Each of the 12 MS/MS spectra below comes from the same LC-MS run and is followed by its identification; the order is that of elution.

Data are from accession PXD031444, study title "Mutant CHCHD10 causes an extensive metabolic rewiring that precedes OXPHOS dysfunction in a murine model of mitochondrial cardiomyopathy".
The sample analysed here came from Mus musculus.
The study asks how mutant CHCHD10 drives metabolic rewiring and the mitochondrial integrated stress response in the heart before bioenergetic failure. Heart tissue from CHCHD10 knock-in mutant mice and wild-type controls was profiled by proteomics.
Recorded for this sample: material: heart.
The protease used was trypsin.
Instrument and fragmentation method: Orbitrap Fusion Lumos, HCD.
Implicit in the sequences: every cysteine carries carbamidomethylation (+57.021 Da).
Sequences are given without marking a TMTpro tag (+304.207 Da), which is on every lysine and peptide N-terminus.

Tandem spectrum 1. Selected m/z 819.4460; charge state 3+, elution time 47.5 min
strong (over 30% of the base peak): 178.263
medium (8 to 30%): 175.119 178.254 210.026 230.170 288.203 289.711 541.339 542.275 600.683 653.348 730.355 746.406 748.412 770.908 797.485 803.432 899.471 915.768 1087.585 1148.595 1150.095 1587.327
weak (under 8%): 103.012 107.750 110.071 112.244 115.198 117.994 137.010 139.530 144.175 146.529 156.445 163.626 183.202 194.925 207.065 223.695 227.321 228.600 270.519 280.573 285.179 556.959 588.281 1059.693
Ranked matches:
1. EKSQACGGNLGSIEELR [very likely]
Mods: only the fixed ones
Precursor mass error: +7.1 ppm
Residues whose order the peaks leave open: E1-Q4, A5-G7, G8-N9, I13-E15
Ion assignments: 175.119 is y1 | 288.203 is y2 | 541.339 is b4^2 | 746.406 is y6 | 770.908 is b9^2 | 803.432 is y7 | 899.471 is b12^2 | 1087.585 is y10

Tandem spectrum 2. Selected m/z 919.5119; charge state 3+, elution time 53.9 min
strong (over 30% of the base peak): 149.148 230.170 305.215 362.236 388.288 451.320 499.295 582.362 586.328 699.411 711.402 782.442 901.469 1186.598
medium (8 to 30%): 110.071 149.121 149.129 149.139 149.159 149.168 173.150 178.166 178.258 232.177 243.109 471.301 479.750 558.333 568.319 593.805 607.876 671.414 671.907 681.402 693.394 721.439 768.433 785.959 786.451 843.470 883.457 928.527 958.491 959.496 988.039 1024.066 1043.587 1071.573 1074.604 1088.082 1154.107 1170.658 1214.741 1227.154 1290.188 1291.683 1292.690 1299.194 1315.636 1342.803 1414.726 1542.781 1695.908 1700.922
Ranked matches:
1. GHSLSDGLDEVQKAEMK [near certain]
Mods: only the fixed ones
Precursor mass error: +5.2 ppm
Residues whose order the peaks leave open: none
Ion assignments: 110.071 is Imm-H | 305.215 is whole tag | 362.236 is b1 | 451.320 is y1 | 471.301 is a2 | 479.750 is b7^2 | 499.295 is b2 | 558.333 is a3 | 568.319 is b3-H2O | 582.362 is y2 | 586.328 is b3 | 593.805 is b9^2 | 607.876 is y5^2 | 671.414 is a4 | 671.907 is y6^2 | 681.402 is b4-H2O | 693.394 is y3-H2O | 699.411 is b4 | 711.402 is y3 | 721.439 is y7^2 | 768.433 is b5-H2O | 782.442 is y4 | 785.959 is y8^2 | 786.451 is b5 | 843.470 is y9^2 | 883.457 is b6-H2O | 901.469 is b6 | 928.527 is y11^2 | 958.491 is b7 | 959.496 is b7 iso1 | 988.039 is b13^2 | 1043.587 is a8 | 1071.573 is b8 | 1088.082 is b15^2 | 1186.598 is b9 | 1214.741 is y5 | 1315.636 is b10 | 1342.803 is y6 | 1414.726 is b11 | 1542.781 is b12

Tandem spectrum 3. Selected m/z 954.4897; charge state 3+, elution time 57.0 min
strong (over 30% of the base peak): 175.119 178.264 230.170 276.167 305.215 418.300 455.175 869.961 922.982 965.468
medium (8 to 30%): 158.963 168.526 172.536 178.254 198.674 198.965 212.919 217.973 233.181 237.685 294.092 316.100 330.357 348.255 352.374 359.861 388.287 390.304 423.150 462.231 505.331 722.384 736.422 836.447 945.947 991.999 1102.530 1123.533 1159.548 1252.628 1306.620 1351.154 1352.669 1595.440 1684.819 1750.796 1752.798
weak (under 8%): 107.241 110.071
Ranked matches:
1. ISVCDEDKFGHNEFIGETR [near certain]
Mods: only the fixed ones
Precursor mass error: +5.7 ppm
Residues whose order the peaks leave open: V3-D5, E6-D7, N12-E13, F14-I15, G16-E17
Ion assignments: 110.071 is Imm-H | 175.119 is y1 | 276.167 is y2 | 305.215 is whole tag | 390.304 is a1 | 418.300 is b1 | 462.231 is y4 | 505.331 is b2 | 722.384 is y6 | 869.961 is y12^2 | 965.468 is y8 | 991.999 is y14^2 | 1102.530 is y9 | 1123.533 is b7 | 1159.548 is y10 | 1306.620 is y11

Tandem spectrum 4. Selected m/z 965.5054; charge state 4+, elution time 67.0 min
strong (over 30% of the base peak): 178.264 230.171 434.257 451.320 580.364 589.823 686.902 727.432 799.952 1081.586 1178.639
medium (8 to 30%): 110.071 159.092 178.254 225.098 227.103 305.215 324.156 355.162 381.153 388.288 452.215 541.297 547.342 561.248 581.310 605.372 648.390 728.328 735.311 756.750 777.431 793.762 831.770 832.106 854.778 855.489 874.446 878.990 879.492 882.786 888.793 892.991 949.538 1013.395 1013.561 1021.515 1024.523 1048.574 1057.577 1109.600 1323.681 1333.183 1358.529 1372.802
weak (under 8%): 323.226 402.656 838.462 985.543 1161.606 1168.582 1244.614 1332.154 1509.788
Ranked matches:
1. EITEKYPEWLQSHQDSTPPEQFEK [near certain]
Mods: only the fixed ones
Precursor mass error: -0.2 ppm
Residues whose order the peaks leave open: P7-E8, S12-D15, S16-T17, P19-E20
Ion assignments: 110.071 is Imm-H | 159.092 is Imm-W | 225.098 is internal SH | 227.103 is internal PE | 305.215 is whole tag | 324.156 is internal PPE | 355.162 is internal PEQ | 381.153 is internal HQD | 434.257 is b1 | 451.320 is y1 | 452.215 is internal PPEQ | 541.297 is y6^2 | 547.342 is b2 | 580.364 is y2 | 581.310 is y7-NH3^2 | 589.823 is y7^2 | 605.372 is b5^2 | 648.390 is b3 | 686.902 is b6^2 | 727.432 is y3 | 728.328 is internal PPEQFE | 777.431 is b4 | 799.952 is b8^2 | 831.770 is b15^3 | 832.106 is b15^3 iso1 | 838.462 is y4-NH3 | 855.489 is y4 | 892.991 is b9^2 | 949.538 is b10^2 | 1013.561 is b11^2 | 1048.574 is b12-NH3^2 | 1081.586 is y6 | 1161.606 is y7-NH3 | 1178.639 is y7 | 1372.802 is b6

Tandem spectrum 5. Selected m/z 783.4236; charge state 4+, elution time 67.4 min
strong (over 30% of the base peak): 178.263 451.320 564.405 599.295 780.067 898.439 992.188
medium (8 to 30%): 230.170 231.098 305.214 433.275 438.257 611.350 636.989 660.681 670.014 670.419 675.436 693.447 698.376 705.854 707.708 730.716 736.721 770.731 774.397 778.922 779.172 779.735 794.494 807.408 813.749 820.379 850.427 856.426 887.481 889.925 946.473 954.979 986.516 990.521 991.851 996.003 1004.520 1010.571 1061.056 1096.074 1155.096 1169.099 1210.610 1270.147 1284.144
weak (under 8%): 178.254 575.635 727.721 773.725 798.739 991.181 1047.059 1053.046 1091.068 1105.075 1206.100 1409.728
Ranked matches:
1. WRVEYQEDRNDLVISETELK [near certain]
Mods: only the fixed ones
Precursor mass error: +2.0 ppm
Residues whose order the peaks leave open: W1-E4, Q6-D8, R9-D11
Ion assignments: 231.098 is internal ET | 305.214 is whole tag | 438.257 is b4^2 | 451.320 is y1 | 564.405 is y2 | 599.295 is b11^3 | 636.989 is b12^3 | 670.014 is b13^3 | 675.436 is y3-H2O | 693.447 is y3 | 698.376 is y15^3 | 705.854 is b8^2 | 707.708 is b14^3 | 736.721 is b15^3 | 778.922 is precursor-H2O^4 | 779.172 is precursor-NH3^4 | 779.735 is b16^3 | 780.067 is b16^3 iso1 | 794.494 is y4 | 856.426 is b18^3 | 889.925 is b11-NH3^2 | 898.439 is b11^2 | 946.473 is b12-NH3^2 | 954.979 is b12^2 | 996.003 is b13-NH3^2 | 1004.520 is b13^2 | 1010.571 is y6 | 1047.059 is y15^2 | 1061.056 is b14^2 | 1169.099 is b16^2 | 1210.610 is b17-H2O^2 | 1284.144 is b18^2

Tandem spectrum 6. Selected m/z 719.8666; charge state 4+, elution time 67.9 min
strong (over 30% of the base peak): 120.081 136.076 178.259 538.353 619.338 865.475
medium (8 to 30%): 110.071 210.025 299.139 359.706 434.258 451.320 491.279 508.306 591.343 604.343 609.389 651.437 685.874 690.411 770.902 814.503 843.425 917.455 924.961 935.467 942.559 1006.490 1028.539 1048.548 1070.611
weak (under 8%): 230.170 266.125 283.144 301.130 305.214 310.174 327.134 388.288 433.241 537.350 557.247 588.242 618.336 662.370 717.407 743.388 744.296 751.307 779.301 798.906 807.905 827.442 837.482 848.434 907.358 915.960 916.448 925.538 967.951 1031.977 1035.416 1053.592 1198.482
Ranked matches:
1. EGQVFYYAEDYHQQYLSK [near certain]
Mods: only the fixed ones
Precursor mass error: +2.0 ppm
Residues whose order the peaks leave open: V4-F5
Ion assignments: 110.071 is Imm-H | 120.081 is Imm-F | 136.076 is Imm-Y | 266.125 is internal HQ | 299.139 is internal YY-CO | 301.130 is internal YH | 305.214 is whole tag | 327.134 is internal YY | 434.258 is b1 | 451.320 is y1 | 491.279 is b2 | 538.353 is y2 | 557.247 is internal YHQQ | 591.343 is a3 | 604.343 is y7^2 | 619.338 is b3 | 651.437 is y3 | 685.874 is y8^2 | 743.388 is y9^2 | 798.906 is y10-H2O^2 | 807.905 is y10^2 | 814.503 is y4 | 837.482 is a5 | 843.425 is y11^2 | 865.475 is b5 | 915.960 is y12-H2O^2 | 916.448 is y12-NH3^2 | 924.961 is y12^2 | 925.538 is y5-NH3 | 942.559 is y5 | 967.951 is b13^2 | 1006.490 is y13^2 | 1028.539 is b6 | 1031.977 is b14^2 | 1053.592 is y6-NH3 | 1070.611 is y6

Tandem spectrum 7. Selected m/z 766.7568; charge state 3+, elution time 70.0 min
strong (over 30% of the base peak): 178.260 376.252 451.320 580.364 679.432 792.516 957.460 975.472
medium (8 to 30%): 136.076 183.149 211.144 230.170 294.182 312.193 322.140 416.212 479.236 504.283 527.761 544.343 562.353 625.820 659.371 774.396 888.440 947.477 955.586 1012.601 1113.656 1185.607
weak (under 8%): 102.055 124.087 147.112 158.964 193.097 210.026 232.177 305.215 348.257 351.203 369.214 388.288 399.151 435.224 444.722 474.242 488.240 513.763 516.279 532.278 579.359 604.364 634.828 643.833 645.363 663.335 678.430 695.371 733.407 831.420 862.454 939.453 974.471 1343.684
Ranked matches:
1. APADDGGSPITGYLVEK [near certain]
Mods: only the fixed ones
Precursor mass error: +3.7 ppm
Residues whose order the peaks leave open: P2-A3, P9-I10
Ion assignments: 102.055 is Imm-E | 136.076 is Imm-Y | 183.149 is internal PI-CO | 211.144 is internal PI | 294.182 is internal PIT-H2O | 305.215 is whole tag | 312.193 is internal PIT | 322.140 is internal TGY | 348.257 is a1 | 369.214 is internal PITG | 376.252 is b1 | 399.151 is internal PADD | 435.224 is internal ITGY | 451.320 is y1 | 532.278 is internal PITGY | 544.343 is b3 | 562.353 is y2-H2O | 580.364 is y2 | 645.363 is internal PITGYL | 659.371 is b4 | 679.432 is y3 | 774.396 is b5 | 792.516 is y4 | 831.420 is b6 | 888.440 is b7 | 947.477 is a8 | 955.586 is y5 | 957.460 is b8-H2O | 975.472 is b8 | 1012.601 is y6 | 1113.656 is y7 | 1185.607 is b10 | 1343.684 is b12

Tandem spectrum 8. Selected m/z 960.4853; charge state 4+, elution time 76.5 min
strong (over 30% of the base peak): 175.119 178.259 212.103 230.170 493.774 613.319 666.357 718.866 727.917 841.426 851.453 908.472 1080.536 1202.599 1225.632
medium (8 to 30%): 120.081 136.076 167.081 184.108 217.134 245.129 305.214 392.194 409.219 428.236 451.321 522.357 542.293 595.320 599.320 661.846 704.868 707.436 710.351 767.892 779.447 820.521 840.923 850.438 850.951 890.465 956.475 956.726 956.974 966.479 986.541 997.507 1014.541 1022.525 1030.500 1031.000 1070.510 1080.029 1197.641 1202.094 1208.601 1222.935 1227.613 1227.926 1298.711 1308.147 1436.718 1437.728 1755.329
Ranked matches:
1. ERYNFPNPNPFVEDDMDKNEIASVAYR [near certain]
Mods: only the fixed ones
Precursor mass error: +5.3 ppm
Residues whose order the peaks leave open: E1-F5, P6-N7, P10-F11, E13-D15, M16-D17, N19-E20, S23-V24, A25-Y26
Ion assignments: 120.081 is Imm-F | 136.076 is Imm-Y | 175.119 is y1 | 184.108 is internal PN-CO | 212.103 is internal PN | 217.134 is internal FP-CO | 245.129 is internal FP | 305.214 is whole tag | 392.194 is y3-NH3 | 409.219 is y3 | 595.320 is y5 | 613.319 is b7^2 | 661.846 is b8^2 | 666.357 is y6 | 710.351 is b9-NH3^2 | 718.866 is b9^2 | 727.917 is y10^2 | 779.447 is y7 | 840.923 is b11^2 | 850.438 is b4-NH3 | 850.951 is y12^2 | 851.453 is y12^2 iso1 | 890.465 is b12^2 | 956.974 is y14-H2O^2 | 986.541 is a5 | 997.507 is b5-NH3 | 1014.541 is b5 | 1022.525 is y9 | 1030.500 is y15^2 | 1031.000 is y15^2 iso1 | 1080.029 is y16^2 | 1080.536 is y16^2 iso1 | 1197.641 is a7 | 1202.094 is y18^2 | 1208.601 is b7-NH3 | 1225.632 is b7 | 1436.718 is b9 | 1437.728 is b9 iso1

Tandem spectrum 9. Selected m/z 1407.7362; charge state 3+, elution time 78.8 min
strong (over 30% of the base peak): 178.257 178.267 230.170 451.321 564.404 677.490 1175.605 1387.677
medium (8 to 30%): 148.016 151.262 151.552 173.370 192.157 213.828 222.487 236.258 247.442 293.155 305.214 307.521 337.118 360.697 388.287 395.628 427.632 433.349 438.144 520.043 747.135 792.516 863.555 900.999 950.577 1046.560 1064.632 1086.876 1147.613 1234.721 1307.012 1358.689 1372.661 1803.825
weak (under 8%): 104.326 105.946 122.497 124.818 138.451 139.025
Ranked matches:
1. QREEQAEPDGTEEADKSAYLMGLNSADLLK [very likely]
Mods: only the fixed ones
Precursor mass error: +3.3 ppm
Residues whose order the peaks leave open: Q1-A6, P8-D9, G10-E13, A14-M21, G22-L23
Ion assignments: 305.214 is whole tag | 451.321 is y1 | 564.404 is y2 | 677.490 is y3 | 792.516 is y4 | 863.555 is y5 | 950.577 is y6 | 1046.560 is b6 | 1064.632 is y7 | 1175.605 is b7 | 1234.721 is y9 | 1387.677 is b9 | 1803.825 is b13

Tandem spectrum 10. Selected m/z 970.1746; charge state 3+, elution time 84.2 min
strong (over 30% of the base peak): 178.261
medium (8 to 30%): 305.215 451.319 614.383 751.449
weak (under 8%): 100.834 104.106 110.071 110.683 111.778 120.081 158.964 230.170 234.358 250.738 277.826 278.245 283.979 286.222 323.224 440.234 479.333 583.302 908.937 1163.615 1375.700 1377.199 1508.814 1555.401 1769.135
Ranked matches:
1. YDVGGGERFDSLTDLVEHYK [very likely]
Mods: only the fixed ones
Precursor mass error: +4.1 ppm
Residues whose order the peaks leave open: Y1-D2, V3-D10, S11-D14, L15-E17
Ion assignments: 110.071 is Imm-H | 120.081 is Imm-F | 305.215 is whole tag | 451.319 is y1 | 583.302 is b2 | 614.383 is y2 | 751.449 is y3 | 908.937 is b14^2 | 1163.615 is y18^2 | 1508.814 is y10

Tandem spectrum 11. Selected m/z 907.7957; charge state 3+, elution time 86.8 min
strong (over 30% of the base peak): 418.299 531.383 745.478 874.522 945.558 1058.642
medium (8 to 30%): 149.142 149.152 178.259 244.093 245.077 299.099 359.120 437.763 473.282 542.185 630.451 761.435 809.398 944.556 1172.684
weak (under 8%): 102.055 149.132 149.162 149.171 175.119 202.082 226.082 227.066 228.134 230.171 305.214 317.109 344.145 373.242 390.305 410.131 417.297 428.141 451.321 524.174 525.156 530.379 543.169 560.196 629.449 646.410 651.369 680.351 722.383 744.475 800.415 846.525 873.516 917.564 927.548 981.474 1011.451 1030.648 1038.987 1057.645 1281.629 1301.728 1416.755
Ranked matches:
1. LLDDAMEADKSDEWFATR [near certain]
Mods: only the fixed ones
Precursor mass error: +1.5 ppm
Residues whose order the peaks leave open: A5-D9, S11-D12, W14-T17
Ion assignments: 102.055 is Imm-E | 175.119 is y1 | 305.214 is whole tag | 390.305 is a1 | 418.299 is b1 | 531.383 is b2 | 646.410 is b3 | 680.351 is y5 | 722.383 is y9^2 | 761.435 is b4 | 809.398 is y6 | 1011.451 is y8

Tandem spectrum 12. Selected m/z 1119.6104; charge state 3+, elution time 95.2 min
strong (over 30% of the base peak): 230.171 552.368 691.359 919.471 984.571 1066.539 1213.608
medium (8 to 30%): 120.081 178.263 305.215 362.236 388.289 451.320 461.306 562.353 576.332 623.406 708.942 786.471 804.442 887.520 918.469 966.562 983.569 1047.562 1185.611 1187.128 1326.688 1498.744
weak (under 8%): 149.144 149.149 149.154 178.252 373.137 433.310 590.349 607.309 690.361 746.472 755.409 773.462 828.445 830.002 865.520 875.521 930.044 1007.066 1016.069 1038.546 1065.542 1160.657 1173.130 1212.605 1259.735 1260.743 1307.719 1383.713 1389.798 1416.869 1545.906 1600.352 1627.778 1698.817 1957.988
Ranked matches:
1. GVDDLDFFIGDEAIEKPTYATK [near certain]
Mods: only the fixed ones
Precursor mass error: +2.5 ppm
Residues whose order the peaks leave open: none
Ion assignments: 120.081 is Imm-F | 305.215 is whole tag | 362.236 is b1 | 373.137 is internal GDEA | 433.310 is a2 | 451.320 is y1 | 461.306 is b2 | 552.368 is y2 | 562.353 is internal EK | 576.332 is b3 | 623.406 is y3 | 691.359 is b4 | 708.942 is y7^2 | 746.472 is internal AIEK | 773.462 is y8^2 | 786.471 is y4 | 804.442 is b5 | 830.002 is y9^2 | 865.520 is y10^2 | 887.520 is y5 | 919.471 is b6 | 930.044 is y11^2 | 966.562 is y6-H2O | 984.571 is y6 | 1007.066 is y13-H2O^2 | 1016.069 is y13^2 | 1038.546 is a7 | 1066.539 is b7 | 1185.611 is a8 | 1187.128 is b16^2 | 1213.608 is b8 | 1326.688 is b9 | 1383.713 is b10 | 1416.869 is y7 | 1498.744 is b11 | 1545.906 is y8 | 1627.778 is b12 | 1698.817 is b13